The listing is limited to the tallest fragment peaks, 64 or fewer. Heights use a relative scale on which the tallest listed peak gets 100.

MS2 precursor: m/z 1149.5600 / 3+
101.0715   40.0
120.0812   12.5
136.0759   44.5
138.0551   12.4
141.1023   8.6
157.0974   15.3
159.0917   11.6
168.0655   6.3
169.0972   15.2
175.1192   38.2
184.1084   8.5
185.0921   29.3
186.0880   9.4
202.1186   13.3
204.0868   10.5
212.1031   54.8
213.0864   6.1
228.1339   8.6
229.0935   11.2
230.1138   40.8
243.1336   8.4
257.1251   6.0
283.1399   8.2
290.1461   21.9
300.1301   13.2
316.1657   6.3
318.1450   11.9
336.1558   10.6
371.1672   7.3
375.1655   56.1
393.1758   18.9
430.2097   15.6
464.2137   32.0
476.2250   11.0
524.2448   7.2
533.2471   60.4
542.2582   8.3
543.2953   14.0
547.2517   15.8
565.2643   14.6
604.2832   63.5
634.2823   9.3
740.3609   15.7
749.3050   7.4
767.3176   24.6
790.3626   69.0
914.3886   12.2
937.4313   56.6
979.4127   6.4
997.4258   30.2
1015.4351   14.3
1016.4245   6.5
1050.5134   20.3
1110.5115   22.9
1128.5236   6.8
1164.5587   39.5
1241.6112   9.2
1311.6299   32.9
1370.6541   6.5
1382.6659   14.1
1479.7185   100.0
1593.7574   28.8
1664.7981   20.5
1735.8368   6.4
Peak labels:
y12: 1479.7185
y6: 790.3626
y5: 604.2832
y4: 533.2471
y7: 937.4313
b3-H2O: 375.1655
b2-H2O: 212.1031
Y immonium: 136.0759
b2: 230.1138
a1: 101.0715
y9: 1164.5587
y1: 175.1192
y10: 1311.6299
b4: 464.2137
b9-H2O: 997.4258
y13: 1593.7574
b7: 767.3176
b10-H2O: 1110.5115
y2: 290.1461
y14: 1664.7981
y8: 1050.5134
b3: 393.1758
b5-H2O: 547.2517
y12^2: 740.3609
int NPAF: 430.2097
int PA: 169.0972
b5: 565.2643
b9: 1015.4351
y11: 1382.6659
int PAFNL: 543.2953
a2: 202.1186
int NNA: 300.1301
F immonium: 120.0812
b8: 914.3886
int TYA-H2O: 318.1450
W immonium: 159.0917
int NN: 229.0935
y3: 476.2250
int TYA: 336.1558
int NA: 186.0880
b6-H2O: 634.2823
b11: 1241.6112
int PA-CO: 141.1023
int LN: 228.1339
int LE: 243.1336
int ANP: 283.1399
b7-H2O: 749.3050
int NNAA: 371.1672
b10: 1128.5236
b12: 1370.6541
y15: 1735.8368
int PAF: 316.1657
int NAA: 257.1251
Peptide candidates:
* (cam)-ATYATSDFTLLELNNAANPAFNLFWAGWDR	0.75

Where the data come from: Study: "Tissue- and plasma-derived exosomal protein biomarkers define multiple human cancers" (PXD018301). Species in the dataset: Homo sapiens and Mus musculus. Experimental condition: strain: AsPC-1 (pancreatic cancer cell line); material: exosomes from cell culture supernatant; extract: sequential ultracentrifugation, tryptic digest. Protein digestion was performed with trypsin. For these spectra the fragmentation method was HCD.